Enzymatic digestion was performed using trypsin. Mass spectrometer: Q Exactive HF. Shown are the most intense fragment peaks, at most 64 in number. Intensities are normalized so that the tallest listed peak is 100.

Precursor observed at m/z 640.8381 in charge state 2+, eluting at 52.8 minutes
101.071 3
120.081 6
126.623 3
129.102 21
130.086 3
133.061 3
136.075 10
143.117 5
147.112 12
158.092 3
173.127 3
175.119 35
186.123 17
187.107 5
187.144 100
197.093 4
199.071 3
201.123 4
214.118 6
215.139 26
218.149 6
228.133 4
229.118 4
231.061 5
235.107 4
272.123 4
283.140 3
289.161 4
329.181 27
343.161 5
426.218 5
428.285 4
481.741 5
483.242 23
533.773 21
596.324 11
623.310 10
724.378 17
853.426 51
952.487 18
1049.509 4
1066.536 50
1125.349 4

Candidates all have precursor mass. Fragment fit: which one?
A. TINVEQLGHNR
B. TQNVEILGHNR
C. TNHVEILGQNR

TINVEQLGHNR, option A. In terms of matched b and y ions, the counts are 12 for A, 5 for B and 2 for C.

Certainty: near certain
Labelled peaks:
175.119,y1
289.161,y2
426.218,y3
483.242,y4
596.324,y5
724.378,y6
853.426,y7
952.487,y8
1066.536,y9
533.773,y9 2+
215.139,b2
329.181,b3
158.092,y1-NH3
1049.509,y9-NH3
187.144,a2
186.123,internal-NV-CO
201.123,internal-VE-CO
214.118,internal-NV
228.133,internal-IN
229.118,internal-VE
343.161,internal-NVE
101.071,Imm-Q